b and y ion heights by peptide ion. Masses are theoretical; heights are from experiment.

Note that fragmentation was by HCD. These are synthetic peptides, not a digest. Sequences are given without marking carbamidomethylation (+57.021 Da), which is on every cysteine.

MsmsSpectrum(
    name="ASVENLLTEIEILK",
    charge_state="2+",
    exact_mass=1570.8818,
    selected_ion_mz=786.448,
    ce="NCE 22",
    msms={1425.784: (7, "b13"), 1413.820: (2, "y12"), 1314.751: (22, "y11"), 1312.699: (21, "b12"), 1199.615: (15, "b11"), 1185.709: (33, "y10"), 1071.666: (23, "y9"), 1070.573: (12, "b10"), 958.582: (100, "y8"), 957.489: (6, "b9"), 845.498: (81, "y7"), 828.446: (7, "b8"), 750.930: (3, "y13++"), 744.450: (25, "y6"), 727.398: (20, "b7"), 707.414: (17, "y12++"), 657.879: (7, "y11++"), 615.408: (15, "y5"), 614.314: (37, "b6"), 502.324: (23, "y4"), 501.230: (11, "b5"), 387.187: (19, "b4"), 373.281: (18, "y3"), 260.197: (55, "y2"), 258.145: (7, "b3"), 159.076: (3, "b2"), 147.113: (19, "y1")}
)

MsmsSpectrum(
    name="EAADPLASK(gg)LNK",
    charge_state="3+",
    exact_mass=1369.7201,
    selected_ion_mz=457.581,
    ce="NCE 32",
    msms={984.584: (6, "y8"), 887.531: (24, "y7"), 774.447: (100, "y6"), 703.410: (57, "y5"), 668.325: (1, "b7"), 621.346: (1, "y11++"), 616.378: (18, "y4"), 597.288: (7, "b6"), 550.309: (4, "y9++"), 492.795: (85, "y8++"), 484.204: (21, "b5"), 444.269: (5, "y7++"), 387.727: (7, "y6++"), 387.151: (15, "b4"), 374.240: (30, "y3"), 352.208: (6, "y5++"), 308.692: (1, "y4++"), 272.124: (2, "b3"), 261.156: (31, "y2"), 201.087: (7, "b2"), 147.113: (15, "y1"), 131.081: (1, "y2++")}
)

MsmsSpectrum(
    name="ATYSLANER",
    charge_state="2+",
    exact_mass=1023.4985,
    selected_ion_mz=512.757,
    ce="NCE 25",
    msms={953.469: (2, "y8"), 852.421: (68, "y7"), 689.358: (97, "y6"), 607.309: (1, "b6"), 602.326: (56, "y5"), 536.271: (3, "b5"), 489.242: (100, "y4"), 477.238: (8, "y8++"), 426.714: (66, "y7++"), 423.187: (13, "b4"), 418.204: (33, "y3"), 345.182: (1, "y6++"), 336.155: (5, "b3"), 304.162: (4, "y2"), 301.666: (4, "y5++"), 175.119: (5, "y1"), 173.092: (51, "b2")}
)

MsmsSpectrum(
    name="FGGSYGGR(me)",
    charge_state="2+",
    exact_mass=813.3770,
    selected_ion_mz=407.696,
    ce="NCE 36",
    msms={667.316: (100, "y7"), 610.294: (39, "y6"), 553.273: (14, "y5"), 466.241: (26, "y4"), 303.178: (34, "y3"), 262.119: (11, "b3"), 246.156: (5, "y2"), 233.624: (1, "y4++"), 205.097: (42, "b2"), 189.135: (28, "y1")}
)

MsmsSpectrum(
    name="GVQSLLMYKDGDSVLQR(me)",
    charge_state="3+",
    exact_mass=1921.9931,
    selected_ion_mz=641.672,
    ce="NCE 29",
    msms={1325.652: (8, "y11"), 1194.611: (13, "y10"), 1031.548: (17, "y9"), 903.453: (36, "y8"), 883.959: (63, "y15++"), 819.930: (100, "y14++"), 788.426: (14, "y7"), 776.414: (34, "y13++"), 731.405: (3, "y6"), 719.872: (98, "y12++"), 663.330: (56, "y11++"), 616.378: (14, "y5"), 597.809: (43, "y10++"), 529.346: (8, "y4"), 516.278: (22, "y9++"), 430.277: (22, "y3"), 372.188: (3, "b4"), 317.193: (7, "y2"), 285.156: (12, "b3"), 189.135: (7, "y1"), 157.097: (22, "b2")}
)

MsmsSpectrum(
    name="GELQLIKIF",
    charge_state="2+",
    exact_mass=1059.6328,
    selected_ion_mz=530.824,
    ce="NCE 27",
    msms={895.561: (49, "b8"), 874.576: (18, "y7"), 782.477: (12, "b7"), 761.492: (41, "y6"), 654.382: (60, "b6"), 633.433: (76, "y5"), 541.298: (49, "b5"), 520.349: (61, "y4"), 448.284: (2, "b8++"), 437.792: (58, "y7++"), 428.214: (28, "b4"), 407.265: (92, "y3"), 391.742: (9, "b7++"), 381.250: (12, "y6++"), 300.155: (51, "b3"), 279.170: (50, "y2"), 187.071: (72, "b2"), 166.086: (100, "y1")}
)

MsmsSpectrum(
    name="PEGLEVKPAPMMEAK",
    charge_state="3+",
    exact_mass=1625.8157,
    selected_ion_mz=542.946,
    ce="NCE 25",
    msms={1002.511: (11, "y9"), 874.416: (100, "y8"), 777.363: (11, "y7"), 765.389: (44, "y14++"), 753.414: (22, "b7"), 706.326: (67, "y6"), 705.344: (22, "b13++"), 700.867: (78, "y13++"), 625.319: (56, "b6"), 551.293: (22, "y10++"), 526.251: (56, "b5"), 501.759: (33, "y9++"), 461.256: (22, "b9++"), 437.712: (78, "y8++"), 397.208: (22, "b4"), 353.667: (22, "y6++"), 284.124: (11, "b3"), 227.103: (44, "b2"), 218.150: (33, "y2"), 147.113: (33, "y1")}
)

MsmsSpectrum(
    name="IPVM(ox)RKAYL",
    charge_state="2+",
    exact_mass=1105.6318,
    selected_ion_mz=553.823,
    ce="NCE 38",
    msms={993.555: (33, "y8"), 896.502: (44, "y7"), 797.434: (32, "y6"), 650.398: (16, "y5"), 497.281: (100, "y8++"), 494.297: (7, "y4"), 488.276: (5, "b8++"), 448.755: (16, "y7++"), 406.744: (5, "b7++"), 295.165: (25, "y2"), 211.144: (18, "b2"), 132.102: (25, "y1")}
)